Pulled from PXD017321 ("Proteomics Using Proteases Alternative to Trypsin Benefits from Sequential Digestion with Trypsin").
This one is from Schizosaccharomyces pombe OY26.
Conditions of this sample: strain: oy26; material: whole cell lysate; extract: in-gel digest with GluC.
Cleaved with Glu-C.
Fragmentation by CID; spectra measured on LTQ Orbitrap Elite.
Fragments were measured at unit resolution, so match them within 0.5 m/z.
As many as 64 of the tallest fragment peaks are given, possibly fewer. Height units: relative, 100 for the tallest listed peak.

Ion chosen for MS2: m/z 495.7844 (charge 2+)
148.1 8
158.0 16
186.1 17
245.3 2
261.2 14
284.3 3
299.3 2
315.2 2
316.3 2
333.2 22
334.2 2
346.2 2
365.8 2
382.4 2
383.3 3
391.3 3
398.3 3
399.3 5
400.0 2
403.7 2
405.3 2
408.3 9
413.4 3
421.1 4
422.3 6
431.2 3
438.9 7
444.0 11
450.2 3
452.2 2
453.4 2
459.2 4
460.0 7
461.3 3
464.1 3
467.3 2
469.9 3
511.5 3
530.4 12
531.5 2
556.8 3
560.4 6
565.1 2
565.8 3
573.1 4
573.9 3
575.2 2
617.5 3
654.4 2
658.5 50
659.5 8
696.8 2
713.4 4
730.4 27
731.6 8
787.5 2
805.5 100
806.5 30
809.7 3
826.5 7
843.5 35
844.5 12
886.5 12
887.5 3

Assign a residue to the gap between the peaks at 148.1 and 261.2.
Observed difference: 113.1. Matching residue: leucine or isoleucine (L/I). Residue mass: 113.1.

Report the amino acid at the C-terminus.
Glutamate [E].

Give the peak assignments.
148.1 y1
158.0 a2
186.1 b2
261.2 y2
315.2 b3-H2O
316.3 b3-NH3
333.2 b3
438.9 y8++
461.3 b4
530.4 y5
531.5 y5 isotope
560.4 b5
617.5 b6
658.5 y6
659.5 y6 isotope
713.4 b7-NH3
730.4 b7
731.6 b7 isotope
787.5 y7-H2O
805.5 y7
806.5 y7 isotope
826.5 b8-NH3
843.5 b8
844.5 b8 isotope

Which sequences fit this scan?
NAFKVGLIE
Probability: 99%